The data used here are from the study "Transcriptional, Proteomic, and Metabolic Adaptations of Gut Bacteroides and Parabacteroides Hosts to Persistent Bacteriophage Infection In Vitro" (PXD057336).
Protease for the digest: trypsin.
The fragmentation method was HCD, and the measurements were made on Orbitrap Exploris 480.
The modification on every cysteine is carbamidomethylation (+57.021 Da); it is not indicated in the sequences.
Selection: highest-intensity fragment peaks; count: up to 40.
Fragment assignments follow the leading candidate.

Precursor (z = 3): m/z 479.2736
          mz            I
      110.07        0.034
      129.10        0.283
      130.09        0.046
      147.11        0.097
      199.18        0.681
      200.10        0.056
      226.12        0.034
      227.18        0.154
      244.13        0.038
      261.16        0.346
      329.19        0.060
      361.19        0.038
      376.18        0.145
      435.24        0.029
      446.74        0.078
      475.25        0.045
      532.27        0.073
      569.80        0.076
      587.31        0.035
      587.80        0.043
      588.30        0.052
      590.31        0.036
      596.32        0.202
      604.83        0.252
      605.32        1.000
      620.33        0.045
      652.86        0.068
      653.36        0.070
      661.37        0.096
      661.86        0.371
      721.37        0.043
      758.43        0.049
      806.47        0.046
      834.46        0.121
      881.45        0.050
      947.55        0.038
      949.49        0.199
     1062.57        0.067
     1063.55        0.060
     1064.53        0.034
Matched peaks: y1 147.11, y2 261.16, y3 376.18, y5 590.31, y8 881.45, y10++ 569.80, y11++ 605.32, y12++ 661.86, b2 227.18, y1-H2O 129.10, y1-NH3 130.09, y2-NH3 244.13, y11-H2O++ 596.32, y12-H2O++ 652.86, a2 199.18, internal ATR 329.19, immonium H 110.07, y12-H2O++ isotope 653.36
Call: IIATRPGHTIN[Deamidated]NK
ID confidence: good
Could also be: -
Modified residues: deamidation on N11 | Elemental formula: C62H106N20O19 | Mass error: +3.2 ppm | Intensity explained: 71% | Bonds covered: 8 of 12